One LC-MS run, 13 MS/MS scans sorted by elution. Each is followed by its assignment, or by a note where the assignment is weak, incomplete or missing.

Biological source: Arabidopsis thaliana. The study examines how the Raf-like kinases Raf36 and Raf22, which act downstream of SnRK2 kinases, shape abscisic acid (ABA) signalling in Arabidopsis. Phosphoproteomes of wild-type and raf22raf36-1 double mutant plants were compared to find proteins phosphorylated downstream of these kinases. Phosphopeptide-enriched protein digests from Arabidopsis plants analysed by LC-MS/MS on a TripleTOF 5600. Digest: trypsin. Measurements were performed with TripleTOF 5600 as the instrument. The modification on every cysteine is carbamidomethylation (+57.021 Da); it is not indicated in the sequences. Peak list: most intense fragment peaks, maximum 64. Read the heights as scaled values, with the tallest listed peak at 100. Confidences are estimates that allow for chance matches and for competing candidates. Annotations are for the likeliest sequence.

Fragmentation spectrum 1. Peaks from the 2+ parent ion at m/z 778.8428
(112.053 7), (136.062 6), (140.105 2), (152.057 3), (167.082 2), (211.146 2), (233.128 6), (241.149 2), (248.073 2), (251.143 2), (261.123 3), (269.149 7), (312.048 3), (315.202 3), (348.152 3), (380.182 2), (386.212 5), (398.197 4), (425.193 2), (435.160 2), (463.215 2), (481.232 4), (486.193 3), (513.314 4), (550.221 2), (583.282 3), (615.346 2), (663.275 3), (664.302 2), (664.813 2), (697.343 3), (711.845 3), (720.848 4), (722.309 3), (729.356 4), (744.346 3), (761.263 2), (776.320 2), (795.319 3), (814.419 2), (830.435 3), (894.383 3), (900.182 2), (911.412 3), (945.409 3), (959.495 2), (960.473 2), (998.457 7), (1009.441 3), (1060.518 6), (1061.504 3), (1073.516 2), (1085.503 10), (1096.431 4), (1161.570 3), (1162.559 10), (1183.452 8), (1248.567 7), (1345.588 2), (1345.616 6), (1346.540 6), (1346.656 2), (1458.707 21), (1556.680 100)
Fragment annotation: 386.21 is y3, 795.32 is y6, 894.38 is y7, 1096.43 is y9, 1183.45 is y10, 1346.54 is y11, 722.31 is y12^2, 211.15 is b2, 697.34 is y6-H3PO4, 998.46 is y9-H3PO4, 1085.50 is y10-H3PO4, 1248.57 is y11-H3PO4, 1345.62 is y12-H3PO4, 744.35 is b7-H2O, 1556.68 is parent
Potential peptides: {"LPYSSDVNQS[Phospho]PNR": 0.98}
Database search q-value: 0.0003; Observed mass: 1555.671 Da

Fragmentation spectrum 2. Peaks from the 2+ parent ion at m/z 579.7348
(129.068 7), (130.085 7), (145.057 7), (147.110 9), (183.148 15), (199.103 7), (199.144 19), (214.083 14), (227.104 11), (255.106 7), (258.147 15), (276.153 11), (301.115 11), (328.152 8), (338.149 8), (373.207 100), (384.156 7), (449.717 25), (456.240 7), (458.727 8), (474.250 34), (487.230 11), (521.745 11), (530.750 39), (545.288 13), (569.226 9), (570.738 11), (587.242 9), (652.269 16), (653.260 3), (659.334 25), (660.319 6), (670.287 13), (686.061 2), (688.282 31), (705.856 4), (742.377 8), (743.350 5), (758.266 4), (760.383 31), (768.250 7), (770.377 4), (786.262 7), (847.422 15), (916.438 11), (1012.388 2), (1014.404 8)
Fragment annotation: 147.11 is y1, 276.15 is y2, 373.21 is y3, 474.25 is y4, 545.29 is y5, 659.33 is y6, 760.38 is y7, 847.42 is y8, 1014.40 is y9, 786.26 is b8, 130.09 is y1-NH3, 258.15 is y2-H2O, 456.24 is y4-H2O, 742.38 is y7-H2O, 743.35 is y7-NH3, 916.44 is y9-H3PO4, 458.73 is y9-H3PO4^2, 487.23 is y10-H3PO4^2, 214.08 is b3-H3PO4, 301.12 is b4-H3PO4, 587.24 is b7-H3PO4, 688.28 is b8-H3PO4, 768.25 is b8-H2O, 758.27 is a8, 530.75 is parent-H3PO4^2, 570.74 is parent-H2O^2
Potential peptides: {"SGS[Phospho]STNATPEK": 0.95}
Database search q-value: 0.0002; Observed mass: 1157.455 Da

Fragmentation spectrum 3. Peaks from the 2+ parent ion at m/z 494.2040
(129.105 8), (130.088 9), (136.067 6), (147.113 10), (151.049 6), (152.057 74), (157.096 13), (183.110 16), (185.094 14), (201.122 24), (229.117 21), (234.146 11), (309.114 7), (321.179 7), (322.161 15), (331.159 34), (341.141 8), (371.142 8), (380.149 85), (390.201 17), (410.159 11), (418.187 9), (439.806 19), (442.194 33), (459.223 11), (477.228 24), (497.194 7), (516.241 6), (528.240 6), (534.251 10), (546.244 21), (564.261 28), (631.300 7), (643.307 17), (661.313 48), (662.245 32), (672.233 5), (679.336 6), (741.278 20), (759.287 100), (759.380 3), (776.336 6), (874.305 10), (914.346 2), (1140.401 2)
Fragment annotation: 147.11 is y1, 234.15 is y2, 321.18 is y3, 662.25 is y6, 759.29 is y7, 380.15 is y7^2, 874.31 is y8, 229.12 is b2, 130.09 is y1-NH3, 390.20 is y4-H3PO4, 477.23 is y5-H3PO4, 564.26 is y6-H3PO4, 661.31 is y7-H3PO4, 741.28 is y7-H2O, 331.16 is y7-H3PO4^2, 371.14 is y7-H2O^2, 776.34 is y8-H3PO4, 201.12 is a2
Potential peptides: {"LDPSSS[Phospho]SSK": 0.75, "LDPSS[Phospho]SSSK": 0.10, "LDPSSSS[Phospho]SK": 0.10}
Observed mass: 986.393 Da

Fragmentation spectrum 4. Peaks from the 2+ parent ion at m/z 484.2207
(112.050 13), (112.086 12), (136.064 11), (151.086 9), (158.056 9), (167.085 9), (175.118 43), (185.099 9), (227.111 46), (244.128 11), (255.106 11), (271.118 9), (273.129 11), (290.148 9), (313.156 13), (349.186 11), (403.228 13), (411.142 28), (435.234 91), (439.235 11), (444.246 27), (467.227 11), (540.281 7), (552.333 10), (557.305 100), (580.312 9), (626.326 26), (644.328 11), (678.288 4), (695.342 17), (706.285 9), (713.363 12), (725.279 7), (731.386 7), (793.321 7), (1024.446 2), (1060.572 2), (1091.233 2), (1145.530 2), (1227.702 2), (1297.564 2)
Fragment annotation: 175.12 is y1, 290.15 is y2, 403.23 is y3, 557.31 is y5, 411.14 is b3, 678.29 is b6, 793.32 is b7, 540.28 is y5-NH3, 626.33 is y6-H3PO4, 706.29 is y6-H2O, 227.11 is b2-NH3, 313.16 is b3-H3PO4, 467.23 is b5-H3PO4, 580.31 is b6-H3PO4, 695.34 is b7-H3PO4, 435.23 is parent-H3PO4^2, 112.09 is immonium R-NH3
Potential peptides: {"SRS[Phospho]PGIDR": 0.99}
Observed mass: 966.427 Da

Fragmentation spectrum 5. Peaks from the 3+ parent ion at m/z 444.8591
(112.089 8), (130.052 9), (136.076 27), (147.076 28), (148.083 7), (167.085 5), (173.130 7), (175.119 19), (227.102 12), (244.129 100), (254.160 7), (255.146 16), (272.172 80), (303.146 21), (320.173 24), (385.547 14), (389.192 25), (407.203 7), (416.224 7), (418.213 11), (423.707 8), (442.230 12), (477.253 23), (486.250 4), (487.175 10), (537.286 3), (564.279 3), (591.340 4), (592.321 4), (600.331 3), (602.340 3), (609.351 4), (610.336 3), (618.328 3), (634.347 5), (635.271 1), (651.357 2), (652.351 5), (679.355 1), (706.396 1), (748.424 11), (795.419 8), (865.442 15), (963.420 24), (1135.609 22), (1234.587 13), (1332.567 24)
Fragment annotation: 175.12 is y1, 272.17 is y2, 423.71 is y7^2, 320.17 is b2, 487.18 is b3, 255.15 is y2-NH3, 635.27 is y5-NH3, 748.42 is y7-H3PO4, 303.15 is b2-NH3, 389.19 is b3-H3PO4, 486.25 is b4-H3PO4, 963.42 is b8-H3PO4, 1332.57 is parent, 112.09 is immonium R-NH3, 136.08 is immonium Y
Potential peptides: {"YRS[Phospho]PPRGS[Phospho]PR": 0.99}
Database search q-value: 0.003; Observed mass: 1331.555 Da

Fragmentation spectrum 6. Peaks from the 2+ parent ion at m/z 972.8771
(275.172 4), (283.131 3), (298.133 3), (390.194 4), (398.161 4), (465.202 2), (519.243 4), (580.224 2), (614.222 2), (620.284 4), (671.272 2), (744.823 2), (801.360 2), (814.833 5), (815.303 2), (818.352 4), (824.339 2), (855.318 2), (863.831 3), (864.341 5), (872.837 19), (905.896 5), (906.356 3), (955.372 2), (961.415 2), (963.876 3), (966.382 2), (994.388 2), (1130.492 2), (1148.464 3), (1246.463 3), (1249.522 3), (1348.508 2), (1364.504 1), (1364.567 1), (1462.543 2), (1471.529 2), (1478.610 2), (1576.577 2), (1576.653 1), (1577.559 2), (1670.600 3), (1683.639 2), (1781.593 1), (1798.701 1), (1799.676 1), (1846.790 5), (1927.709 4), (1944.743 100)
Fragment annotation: 275.17 is y2, 390.19 is y3, 519.24 is y4, 620.28 is y5, 1246.46 is y10, 1462.54 is y12, 1576.58 is y13, 872.84 is y15^2, 1670.60 is b15, 818.35 is y7-H3PO4, 1148.46 is y10-H3PO4, 1249.52 is y11-H3PO4, 1364.57 is y12-H3PO4, 1478.61 is y13-H3PO4, 815.30 is y14-H2O^2, 863.83 is y15-H2O^2, 1798.70 is y16-NH3, 465.20 is b5-H2O, 1781.59 is b16-NH3, 963.88 is parent-H2O^2, 1944.74 is parent
Potential peptides: {"EAPANDTDNTS[Phospho]ETEDQK": 0.75, "EAPANDTDNT[Phospho]SETEDQK": 0.10}
Observed mass: 1943.740 Da

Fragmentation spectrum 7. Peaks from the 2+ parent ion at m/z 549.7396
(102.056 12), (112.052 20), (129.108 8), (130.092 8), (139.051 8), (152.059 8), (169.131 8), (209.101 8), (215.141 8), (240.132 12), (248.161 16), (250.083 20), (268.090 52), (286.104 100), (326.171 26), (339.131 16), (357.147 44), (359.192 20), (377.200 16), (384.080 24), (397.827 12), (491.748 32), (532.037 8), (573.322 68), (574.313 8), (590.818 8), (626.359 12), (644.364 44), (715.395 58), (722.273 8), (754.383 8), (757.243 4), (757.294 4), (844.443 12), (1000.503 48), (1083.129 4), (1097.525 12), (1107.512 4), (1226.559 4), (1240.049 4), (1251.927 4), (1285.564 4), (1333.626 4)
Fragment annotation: 248.16 is y2, 377.20 is y3, 573.32 is y5, 644.36 is y6, 715.40 is y7, 844.44 is y8, 384.08 is b3, 722.27 is b7, 359.19 is y3-H2O, 626.36 is y6-H2O, 286.10 is b3-H3PO4, 357.15 is b4-H3PO4, 240.13 is int AAP, 326.17 is int PVE, 102.06 is immonium E
Potential peptides: {"S[Phospho]SEAAPVETK": 0.60, "SS[Phospho]EAAPVETK": 0.35}
Observed mass: 1097.465 Da

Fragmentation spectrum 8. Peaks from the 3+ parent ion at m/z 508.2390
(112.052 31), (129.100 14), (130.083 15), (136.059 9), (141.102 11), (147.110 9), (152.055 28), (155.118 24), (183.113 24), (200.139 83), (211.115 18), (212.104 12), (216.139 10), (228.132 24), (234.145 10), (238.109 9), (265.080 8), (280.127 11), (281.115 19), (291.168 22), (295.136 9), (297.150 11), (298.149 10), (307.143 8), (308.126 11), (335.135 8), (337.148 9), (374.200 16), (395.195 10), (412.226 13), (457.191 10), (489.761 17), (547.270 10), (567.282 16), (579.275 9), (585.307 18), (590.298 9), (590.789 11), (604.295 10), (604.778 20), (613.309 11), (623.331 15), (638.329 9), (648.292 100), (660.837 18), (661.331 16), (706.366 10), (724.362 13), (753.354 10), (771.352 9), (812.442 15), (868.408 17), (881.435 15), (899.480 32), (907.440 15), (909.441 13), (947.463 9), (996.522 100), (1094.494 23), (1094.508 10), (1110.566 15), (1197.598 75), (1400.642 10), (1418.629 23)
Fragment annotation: 147.11 is y1, 234.15 is y2, 291.17 is y3, 1094.49 is y10, 604.78 is y11^2, 648.29 is y12^2, 228.13 is b2, 374.20 is y4-H3PO4, 585.31 is y6-H3PO4, 812.44 is y8-H3PO4, 899.48 is y9-H3PO4, 996.52 is y10-H3PO4, 1110.57 is y11-H3PO4, 1197.60 is y12-H3PO4, 297.15 is b3-H2O, 200.14 is a2, 212.10 is int NP, 623.33 is int PSARPN
Potential peptides: {"NLSNPSARPNT[Phospho]GSK": 0.95}
Observed mass: 1521.695 Da

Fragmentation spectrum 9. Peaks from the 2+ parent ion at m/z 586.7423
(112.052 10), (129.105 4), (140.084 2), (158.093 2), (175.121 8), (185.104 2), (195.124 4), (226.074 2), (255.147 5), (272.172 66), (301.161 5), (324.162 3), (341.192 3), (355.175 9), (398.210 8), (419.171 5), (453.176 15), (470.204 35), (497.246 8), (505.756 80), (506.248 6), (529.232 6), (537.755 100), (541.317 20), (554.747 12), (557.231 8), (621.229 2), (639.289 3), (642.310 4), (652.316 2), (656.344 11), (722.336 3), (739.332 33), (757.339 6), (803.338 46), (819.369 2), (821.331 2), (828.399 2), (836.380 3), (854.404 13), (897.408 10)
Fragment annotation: 175.12 is y1, 272.17 is y2, 639.29 is y5, 419.17 is b3, 621.23 is b5, 158.09 is y1-NH3, 255.15 is y2-NH3, 341.19 is y3-H3PO4, 541.32 is y5-H3PO4, 656.34 is y6-H3PO4, 355.18 is b3-CH4SO, 470.20 is b4-CH4SO, 557.23 is b5-CH4SO, 803.34 is b7-H3PO4, 537.76 is parent-H3PO4^2, 554.75 is parent-CH4SO^2
Potential peptides: {"RM[Oxidation]DDSLS[Phospho]PR": 0.99}
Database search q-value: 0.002; Observed mass: 1171.470 Da

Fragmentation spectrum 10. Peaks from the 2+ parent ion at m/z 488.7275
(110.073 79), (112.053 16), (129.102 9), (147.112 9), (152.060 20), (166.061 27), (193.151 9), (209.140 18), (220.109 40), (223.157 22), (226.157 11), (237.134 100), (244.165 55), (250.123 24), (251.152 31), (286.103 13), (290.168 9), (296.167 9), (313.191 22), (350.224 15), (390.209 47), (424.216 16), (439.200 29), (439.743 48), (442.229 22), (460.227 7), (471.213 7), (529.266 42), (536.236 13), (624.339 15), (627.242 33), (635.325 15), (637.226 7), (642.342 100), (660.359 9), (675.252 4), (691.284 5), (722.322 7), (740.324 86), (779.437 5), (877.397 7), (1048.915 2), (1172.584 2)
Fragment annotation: 147.11 is y1, 244.17 is y2, 627.24 is y5, 740.32 is y6, 877.40 is y7, 439.20 is y7^2, 237.13 is b2, 350.22 is b3, 129.10 is y1-H2O, 226.16 is y2-H2O, 313.19 is y3-H3PO4, 442.23 is y4-H3PO4, 529.27 is y5-H3PO4, 642.34 is y6-H3PO4, 722.32 is y6-H2O, 390.21 is y7-H3PO4^2, 635.33 is b6-H3PO4, 209.14 is a2, 439.74 is parent-H3PO4^2, 223.16 is int HL-CO, 251.15 is int HL, 110.07 is immonium H
Potential peptides: {"VHLSES[Phospho]PK": 0.98}
Observed mass: 975.440 Da

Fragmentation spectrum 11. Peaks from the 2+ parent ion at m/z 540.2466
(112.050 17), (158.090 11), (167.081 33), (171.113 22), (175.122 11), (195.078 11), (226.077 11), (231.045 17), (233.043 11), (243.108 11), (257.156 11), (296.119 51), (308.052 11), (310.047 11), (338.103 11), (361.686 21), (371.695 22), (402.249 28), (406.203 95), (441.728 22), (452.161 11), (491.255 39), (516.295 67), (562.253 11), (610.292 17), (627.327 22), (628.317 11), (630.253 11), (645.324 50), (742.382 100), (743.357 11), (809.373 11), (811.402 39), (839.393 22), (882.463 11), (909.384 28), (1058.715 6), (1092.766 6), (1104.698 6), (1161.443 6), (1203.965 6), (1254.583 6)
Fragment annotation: 175.12 is y1, 402.25 is y4, 516.30 is y5, 645.32 is y6, 742.38 is y7, 371.70 is y7^2, 909.38 is y8, 171.11 is b2, 158.09 is y1-NH3, 257.16 is y2-NH3, 627.33 is y6-H2O, 628.32 is y6-NH3, 811.40 is y8-H3PO4, 406.20 is y8-H3PO4^2, 441.73 is y9-H3PO4^2, 491.26 is parent-H3PO4^2, 243.11 is int NGA
Potential peptides: {"VAS[Phospho]PENGAVR": 0.99}
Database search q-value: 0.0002; Observed mass: 1078.479 Da

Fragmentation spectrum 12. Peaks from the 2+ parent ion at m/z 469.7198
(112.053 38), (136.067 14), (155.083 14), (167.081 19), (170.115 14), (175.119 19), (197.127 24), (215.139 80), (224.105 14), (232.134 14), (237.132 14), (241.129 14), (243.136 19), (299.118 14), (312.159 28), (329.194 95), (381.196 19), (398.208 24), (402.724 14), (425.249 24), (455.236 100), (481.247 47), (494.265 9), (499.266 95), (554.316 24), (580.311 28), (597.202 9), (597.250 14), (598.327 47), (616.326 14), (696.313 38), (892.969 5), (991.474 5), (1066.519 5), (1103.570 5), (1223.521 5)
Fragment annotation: 175.12 is y1, 329.19 is y3, 597.25 is y5, 299.12 is y5^2, 696.31 is y6, 243.14 is b2, 398.21 is y4-H3PO4, 499.27 is y5-H3PO4, 598.33 is y6-H3PO4, 215.14 is a2, 155.08 is int PG
Potential peptides: {"EIVTS[Phospho]PGR": 0.90}
Observed mass: 937.425 Da

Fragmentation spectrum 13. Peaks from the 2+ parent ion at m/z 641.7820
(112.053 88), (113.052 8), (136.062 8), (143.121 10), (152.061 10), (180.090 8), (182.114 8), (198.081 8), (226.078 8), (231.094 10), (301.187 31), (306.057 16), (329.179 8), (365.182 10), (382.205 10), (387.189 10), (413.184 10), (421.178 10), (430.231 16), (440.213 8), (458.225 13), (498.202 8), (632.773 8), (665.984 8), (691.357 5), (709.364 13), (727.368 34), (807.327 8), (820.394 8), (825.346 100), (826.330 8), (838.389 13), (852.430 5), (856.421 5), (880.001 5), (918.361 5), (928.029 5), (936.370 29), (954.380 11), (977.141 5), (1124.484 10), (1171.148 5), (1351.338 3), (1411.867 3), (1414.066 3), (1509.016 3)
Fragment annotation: 498.20 is y4, 825.35 is y7, 954.38 is y8, 1124.48 is y10, 329.18 is b4, 458.23 is b5, 727.37 is y7-H3PO4, 807.33 is y7-H2O, 856.42 is y8-H3PO4, 936.37 is y8-H2O, 440.21 is b5-H2O, 301.19 is a4, 430.23 is a5, 632.77 is parent-H2O^2, 387.19 is int SGIE
Potential peptides: {"ASGIEPTESS[Phospho]PK": 0.65, "ASGIEPTES[Phospho]SPK": 0.25}
Observed mass: 1281.549 Da